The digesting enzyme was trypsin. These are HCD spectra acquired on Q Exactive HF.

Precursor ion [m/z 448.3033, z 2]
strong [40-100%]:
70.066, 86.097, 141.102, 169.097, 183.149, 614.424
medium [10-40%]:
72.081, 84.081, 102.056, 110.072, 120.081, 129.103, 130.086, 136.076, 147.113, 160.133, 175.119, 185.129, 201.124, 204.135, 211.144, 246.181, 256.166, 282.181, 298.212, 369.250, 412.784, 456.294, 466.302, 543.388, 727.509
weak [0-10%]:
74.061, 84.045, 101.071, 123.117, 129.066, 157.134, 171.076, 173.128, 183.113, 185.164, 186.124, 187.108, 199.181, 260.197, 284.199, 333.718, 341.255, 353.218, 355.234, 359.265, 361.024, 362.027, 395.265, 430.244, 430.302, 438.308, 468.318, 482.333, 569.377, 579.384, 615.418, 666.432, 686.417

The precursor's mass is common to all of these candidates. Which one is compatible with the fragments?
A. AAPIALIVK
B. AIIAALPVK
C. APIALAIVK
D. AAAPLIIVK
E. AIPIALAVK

APIALAIVK, candidate C. Number of matched b and y ions: 6 for A, 6 for B, 12 for C, 4 for D and 10 for E.

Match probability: 99%
Peaks accounted for:
mz,ion
147.113,y1
246.181,y2
359.265,y3
430.302,y4
543.388,y5
614.424,y6
727.509,y7
412.784,y8++
169.097,b2
282.181,b3
353.218,b4
466.302,b5
129.103,y1-H2O
130.086,y1-NH3
341.255,y3-H2O
141.102,a2
438.308,a5
157.134,internal IA-CO
183.149,internal PI-CO
185.129,internal IA
211.144,internal PI
256.166,internal ALA
284.199,internal AIV
298.212,internal IAL
369.250,internal IALA
395.265,internal PIAL
579.384,internal PIALAI
70.066,imm. P
72.081,imm. V
84.081,imm. K-NH3
86.097,imm. L/I